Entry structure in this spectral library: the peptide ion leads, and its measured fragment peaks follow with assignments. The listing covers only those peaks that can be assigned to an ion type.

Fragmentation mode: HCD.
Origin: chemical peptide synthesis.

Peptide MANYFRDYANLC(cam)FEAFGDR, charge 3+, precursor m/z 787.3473
104.053 ... 11% [M immonium], 120.081 ... 34% [F immonium], 133.043 ... 15% [C(cam) immonium],
136.075 ... 17% [Y immonium], 175.090 ... 21% [a2+], 175.119 ... 23% [y1+],
203.085 ... 18% [b2+], 277.118 ... 18% [int. FE], 317.128 ... 16% [b3+],
347.166 ... 28% [y3+], 494.237 ... 32% [y4+], 565.273 ... 65% [y5+],
623.769 ... 23% [b10++], 680.313 ... 12% [b11++], 694.314 ... 67% [y6+],
841.386 ... 100% [y7+], 940.926 ... 24% [y15++], 1001.414 ... 91% [y8+],
1022.447 ... 12% [y16++], 1079.478 ... 24% [y17++], 1079.975 ... 49% [y17++ isotope],
1114.497 ... 18% [y9+], 1132.484 ... 32% [b9+], 1228.556 ... 15% [y10+],
1246.523 ... 45% [b10+], 1331.615 ... 11% [a11+], 1359.618 ... 27% [b11+]
Reliability: high

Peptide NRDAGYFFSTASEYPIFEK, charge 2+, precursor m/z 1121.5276
120.081 ... 26% [F immonium], 129.102 ... 38% [y1-H2O+], 130.086 ... 21% [y1-NH3+],
136.076 ... 34% [Y immonium], 147.113 ... 33% [y1+], 183.149 ... 34% [int. PI-CO],
211.143 ... 43% [int. PI], 258.144 ... 34% [y2-H2O+], 276.155 ... 23% [y2+],
277.117 ... 18% [int. FE], 358.213 ... 20% [int. PIF], 386.175 ... 13% [b3+],
423.223 ... 100% [y3+], 487.255 ... 19% [int. PIFE], 571.261 ... 15% [b10-H2O++],
606.773 ... 20% [b11-H2O++], 633.361 ... 95% [y5+], 677.304 ... 21% [b6+],
824.367 ... 31% [b7+], 971.435 ... 30% [b8+], 1012.484 ... 14% [y8+],
1058.470 ... 19% [b9+], 1112.533 ... 15% [parent-H2O++], 1159.524 ... 12% [b10+],
1230.547 ... 16% [b11+], 1317.598 ... 13% [b12+], 1418.627 ... 36% [a13+],
1446.628 ... 96% [b13+], 1609.686 ... 64% [b14+], 1791.834 ... 24% [a16+],
1819.827 ... 14% [b16+]
Reliability: high